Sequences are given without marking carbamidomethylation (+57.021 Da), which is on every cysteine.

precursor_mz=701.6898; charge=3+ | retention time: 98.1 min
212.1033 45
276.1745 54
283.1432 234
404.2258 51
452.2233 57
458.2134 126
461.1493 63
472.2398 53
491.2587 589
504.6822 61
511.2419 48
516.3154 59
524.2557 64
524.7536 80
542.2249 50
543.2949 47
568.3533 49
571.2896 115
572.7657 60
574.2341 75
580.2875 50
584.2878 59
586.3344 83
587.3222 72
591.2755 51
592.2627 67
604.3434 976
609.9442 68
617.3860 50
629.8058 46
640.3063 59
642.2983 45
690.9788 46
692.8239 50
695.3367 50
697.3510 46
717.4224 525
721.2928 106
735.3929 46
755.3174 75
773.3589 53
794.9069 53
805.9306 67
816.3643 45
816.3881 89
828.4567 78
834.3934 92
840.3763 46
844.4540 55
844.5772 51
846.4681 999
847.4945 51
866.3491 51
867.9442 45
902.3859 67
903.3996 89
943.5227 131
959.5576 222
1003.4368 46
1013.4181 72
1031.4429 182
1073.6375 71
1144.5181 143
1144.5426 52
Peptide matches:
* FYFLSDEELLEILSQTR, high, 99%
Chemical formula: C97H147N21O31
Monoisotopic mass: 2102.0572 Da
Matched intensity: 65%
Bond coverage: 11 of 16
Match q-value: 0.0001
Measured neutral mass: 2102.048 Da
Fragment assignments: 404.2258 -> y3, 491.2587 -> y4, 604.3434 -> y5, 717.4224 -> y6, 846.4681 -> y7, 959.5576 -> y8, 458.2134 -> b3, 571.2896 -> b4, 773.3589 -> b6, 902.3859 -> b7, 1031.4429 -> b8, 1144.5181 -> b9, 586.3344 -> y5-H2O, 587.3222 -> y5-NH3, 828.4567 -> y7-H2O, 640.3063 -> b5-H2O, 1013.4181 -> b8-H2O, 283.1432 -> a2, 543.2949 -> a4, 1003.4368 -> a8, 461.1493 -> internal-SDEE

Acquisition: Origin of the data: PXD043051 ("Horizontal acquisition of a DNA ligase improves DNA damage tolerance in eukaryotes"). The sample under study is from Adineta vaga. Recorded for this sample: material: whole animal soluble protein extract. Digestion: trypsin. MS used: timsTOF Pro.